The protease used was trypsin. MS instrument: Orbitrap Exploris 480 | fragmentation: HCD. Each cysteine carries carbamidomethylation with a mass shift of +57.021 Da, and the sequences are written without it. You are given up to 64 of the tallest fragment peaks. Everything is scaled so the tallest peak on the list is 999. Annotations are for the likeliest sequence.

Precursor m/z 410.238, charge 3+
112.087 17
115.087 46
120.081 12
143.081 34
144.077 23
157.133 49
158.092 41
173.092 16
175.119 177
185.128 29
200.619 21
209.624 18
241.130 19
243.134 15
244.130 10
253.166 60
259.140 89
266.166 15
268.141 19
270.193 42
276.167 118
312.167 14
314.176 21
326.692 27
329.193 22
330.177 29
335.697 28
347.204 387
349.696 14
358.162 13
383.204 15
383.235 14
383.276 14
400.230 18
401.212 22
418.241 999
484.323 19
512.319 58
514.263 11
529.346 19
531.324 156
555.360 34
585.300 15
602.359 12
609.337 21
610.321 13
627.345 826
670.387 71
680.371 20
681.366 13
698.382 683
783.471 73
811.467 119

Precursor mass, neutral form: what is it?
1227.692 Da, which is the difference m/z − 1.00728 multiplied by 3.

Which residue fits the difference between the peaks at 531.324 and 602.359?
A difference of 71.035 is observed; it matches alanine (A), residue mass 71.037.

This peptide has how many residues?
Peptide length = 11 residues.

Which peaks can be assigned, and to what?
Imm-R-17: 112.087
AA-28 internal: 115.087
AA internal: 143.081
AL-28 internal: 157.133
y1-17: 158.092
AT internal: 173.092
y1: 175.119
AL internal: 185.128
y4-18^2+: 200.619
y4^2+: 209.624
IE internal: 243.134
AAT internal: 244.130
b2-17: 253.166
y2-17: 259.140
y5^2+: 266.166
b2: 270.193
y2: 276.167
b5^2+: 314.176
y3-18: 329.193
y3-17: 330.177
y3: 347.204
b6^2+: 349.696
IED internal: 358.162
b3: 383.276
y4-18: 400.230
y4-17: 401.212
y4: 418.241
a4: 484.323
b4: 512.319
RIED internal: 514.263
y5: 531.324
y6: 602.359
b5-18: 609.337
b5-17: 610.321
b5: 627.345
a6: 670.387
b6-18: 680.371
b6: 698.382
a7: 783.471
b7: 811.467

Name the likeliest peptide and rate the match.
LRIEDALAATR, 0.99

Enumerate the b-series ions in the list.
b2, b3, b4, b5, b6 and b7.

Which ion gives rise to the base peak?
Assignment for m/z 418.241: y4, i.e. the last 4 residues (AATR), charge 1+.

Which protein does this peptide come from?
Chaperonin GroEL (groL, A0A857DKG4), residues 392 to 402.

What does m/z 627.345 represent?
At m/z 627.345: b5, corresponding to the first 5 residues (LRIED), charge 1+.